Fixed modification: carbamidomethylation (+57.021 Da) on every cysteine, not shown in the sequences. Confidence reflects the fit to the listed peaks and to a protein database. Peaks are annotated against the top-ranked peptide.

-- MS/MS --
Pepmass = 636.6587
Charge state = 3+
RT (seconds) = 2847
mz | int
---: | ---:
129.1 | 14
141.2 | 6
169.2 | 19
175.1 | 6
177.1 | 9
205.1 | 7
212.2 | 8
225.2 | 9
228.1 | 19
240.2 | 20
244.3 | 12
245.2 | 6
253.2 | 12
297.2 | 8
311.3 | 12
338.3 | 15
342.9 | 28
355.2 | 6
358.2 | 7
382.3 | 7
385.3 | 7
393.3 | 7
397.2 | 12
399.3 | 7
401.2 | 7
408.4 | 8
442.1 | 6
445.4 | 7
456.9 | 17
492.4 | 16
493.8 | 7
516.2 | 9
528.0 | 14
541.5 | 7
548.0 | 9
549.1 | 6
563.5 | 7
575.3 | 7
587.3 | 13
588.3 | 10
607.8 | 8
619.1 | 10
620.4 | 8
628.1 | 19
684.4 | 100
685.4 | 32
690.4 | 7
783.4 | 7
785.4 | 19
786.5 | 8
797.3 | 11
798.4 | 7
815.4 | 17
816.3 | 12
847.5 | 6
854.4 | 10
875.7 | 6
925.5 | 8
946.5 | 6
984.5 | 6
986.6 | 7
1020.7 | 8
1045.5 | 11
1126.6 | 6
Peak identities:
mz,ion
244.3,y2 +PK
358.2,y4 +GG
445.4,y5 +S
516.2,y6 +A
587.3,y7 +A
684.4,y8 +P
342.9,y8++
783.4,y9 +V
854.4,y10 +A
925.5,y11 +A
225.2,b2 +SH
397.2,b4 +AT
815.4,b8
408.4,b8++
456.9,b9++ +P
492.4,b10++ +A
528.0,b11++ +A
129.1,y1-H2O
797.3,b8-H2O
685.4,y8 isotope
798.4,b8-H2O isotope
Proposed peptides:
- SHATPYSAPAAAVPAASGGPK - very high
Mods: none | Theoretical neutral mass: 1906.9537 Da | Mass error: +0.3 ppm | Observed mass: 1906.954 Da | Order not shown by the fragments: S1-H2, A3-T4, P5-A8, P20-K21

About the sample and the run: This one is from Salmonella phage SPN3US. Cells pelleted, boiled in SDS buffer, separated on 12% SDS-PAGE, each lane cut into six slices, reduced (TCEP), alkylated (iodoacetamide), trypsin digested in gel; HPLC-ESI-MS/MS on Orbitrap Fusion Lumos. Experimental condition: material: cells; medium: M9CA medium with glucose. Enzyme: trypsin. The spectra were recorded on Orbitrap Fusion Lumos. Fragment masses are of low resolution, good to about 0.5 m/z.